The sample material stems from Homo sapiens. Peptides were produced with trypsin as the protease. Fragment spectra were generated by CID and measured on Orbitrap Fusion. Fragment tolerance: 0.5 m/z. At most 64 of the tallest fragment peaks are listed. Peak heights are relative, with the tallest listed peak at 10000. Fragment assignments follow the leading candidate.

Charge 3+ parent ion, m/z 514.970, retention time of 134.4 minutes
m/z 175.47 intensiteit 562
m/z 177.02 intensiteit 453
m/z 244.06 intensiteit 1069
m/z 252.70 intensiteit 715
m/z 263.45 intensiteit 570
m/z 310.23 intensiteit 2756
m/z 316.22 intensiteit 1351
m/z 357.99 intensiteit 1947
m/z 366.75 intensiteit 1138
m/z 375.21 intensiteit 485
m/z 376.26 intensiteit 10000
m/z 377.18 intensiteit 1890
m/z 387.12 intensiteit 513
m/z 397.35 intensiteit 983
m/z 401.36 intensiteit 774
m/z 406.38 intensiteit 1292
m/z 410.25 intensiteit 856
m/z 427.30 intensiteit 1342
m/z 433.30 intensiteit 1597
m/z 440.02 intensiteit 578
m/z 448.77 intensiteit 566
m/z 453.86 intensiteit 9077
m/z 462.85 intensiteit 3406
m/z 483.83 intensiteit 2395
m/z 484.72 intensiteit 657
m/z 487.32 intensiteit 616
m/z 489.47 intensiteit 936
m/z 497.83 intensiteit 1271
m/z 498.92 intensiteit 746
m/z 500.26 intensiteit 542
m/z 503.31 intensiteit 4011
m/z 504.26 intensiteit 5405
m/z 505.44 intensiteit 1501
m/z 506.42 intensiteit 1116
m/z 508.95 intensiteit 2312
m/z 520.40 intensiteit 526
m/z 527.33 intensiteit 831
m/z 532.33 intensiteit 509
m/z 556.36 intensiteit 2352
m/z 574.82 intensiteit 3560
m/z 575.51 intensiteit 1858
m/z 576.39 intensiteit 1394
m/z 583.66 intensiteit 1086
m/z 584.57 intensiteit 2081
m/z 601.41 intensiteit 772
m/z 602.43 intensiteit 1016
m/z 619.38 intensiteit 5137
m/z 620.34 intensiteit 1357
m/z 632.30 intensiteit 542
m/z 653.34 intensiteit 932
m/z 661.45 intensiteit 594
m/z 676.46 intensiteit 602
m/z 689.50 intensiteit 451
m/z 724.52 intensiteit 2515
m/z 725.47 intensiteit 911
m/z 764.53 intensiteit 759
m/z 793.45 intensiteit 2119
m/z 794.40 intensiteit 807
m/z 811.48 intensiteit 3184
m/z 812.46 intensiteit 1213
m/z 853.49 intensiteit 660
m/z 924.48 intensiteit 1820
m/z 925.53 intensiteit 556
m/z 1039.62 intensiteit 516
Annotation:
m/z 376.26: y1 +K[TMT6plex]
m/z 504.26: y2 +Q
m/z 252.70: y2^2
m/z 619.38: y3 +D
m/z 310.23: y3^2
m/z 366.75: y4^2 +L
m/z 410.25: y5^2 +S
m/z 653.34: b3 +[TMT6plex]-YIF
m/z 724.52: b4 +A
m/z 811.48: b5 +S
m/z 406.38: b5^2
m/z 924.48: b6 +L
m/z 462.85: b6^2
m/z 1039.62: b7 +D
m/z 520.40: b7^2
m/z 584.57: b8^2 +Q
m/z 487.32: y2-NH3
m/z 601.41: y3-H2O
m/z 602.43: y3-NH3
m/z 401.36: y5-H2O^2
m/z 793.45: b5-H2O
m/z 397.35: b5-H2O^2
m/z 453.86: b6-H2O^2
m/z 508.95: p-H2O^3
m/z 377.18: y1 13C
m/z 505.44: y2 13C
m/z 620.34: y3 13C
m/z 725.47: b4 13C
m/z 794.40: b5-H2O 13C
m/z 812.46: b5 13C
m/z 925.53: b6 13C
Putative peptide: [TMT6plex]-YIFASLDQK[TMT6plex]
Match probability: 99%
Mods: a TMT 6/10/11-plex tag on the N-terminus and a TMT 6/10/11-plex tag on K9
Molecular formula: C67[13C]8H117N13[15N]2O19
Share of listed intensity explained: 64%
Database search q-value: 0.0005
Species: Homo sapiens